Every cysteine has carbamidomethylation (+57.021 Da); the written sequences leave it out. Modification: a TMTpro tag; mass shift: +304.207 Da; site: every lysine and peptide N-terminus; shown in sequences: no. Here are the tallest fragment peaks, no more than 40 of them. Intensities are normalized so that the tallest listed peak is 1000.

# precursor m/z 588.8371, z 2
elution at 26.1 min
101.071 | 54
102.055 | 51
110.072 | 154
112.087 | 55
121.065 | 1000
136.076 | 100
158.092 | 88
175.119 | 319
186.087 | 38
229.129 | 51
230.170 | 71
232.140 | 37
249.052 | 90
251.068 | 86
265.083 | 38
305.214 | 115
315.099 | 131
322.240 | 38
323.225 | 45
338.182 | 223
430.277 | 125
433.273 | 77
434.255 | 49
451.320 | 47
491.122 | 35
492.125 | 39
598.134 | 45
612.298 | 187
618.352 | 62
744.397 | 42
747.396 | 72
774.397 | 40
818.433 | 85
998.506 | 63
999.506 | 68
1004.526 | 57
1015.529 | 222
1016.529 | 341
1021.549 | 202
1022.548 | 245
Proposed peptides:
- QGQEALAR: 0.98
Mods: only the fixed ones
Elemental formula: C43[13C]7H86N14[15N]2O16
Bond coverage: 5 of 7
From protein: Tubulin-specific chaperone C (TBCC, Q15814)
Protein positions: 112-119
Organism: Homo sapiens
Observed mass: 1175.660 Da
Labelled peaks: 101.071 [imm(Q)] | 102.055 [imm(E)] | 112.087 [imm(R-NH3)] | 158.092 [y1-NH3] | 175.119 [y1] | 229.129 [y2-NH3] | 305.214 [cleaved tag] | 430.277 [y4] | 433.273 [b1] | 618.352 [b3] | 744.397 [y7] | 747.396 [b4] | 818.433 [b5]

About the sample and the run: The material is from Homo sapiens. The proteins had been digested by trypsin. Instrument used: Q Exactive. Fragmentation used: HCD.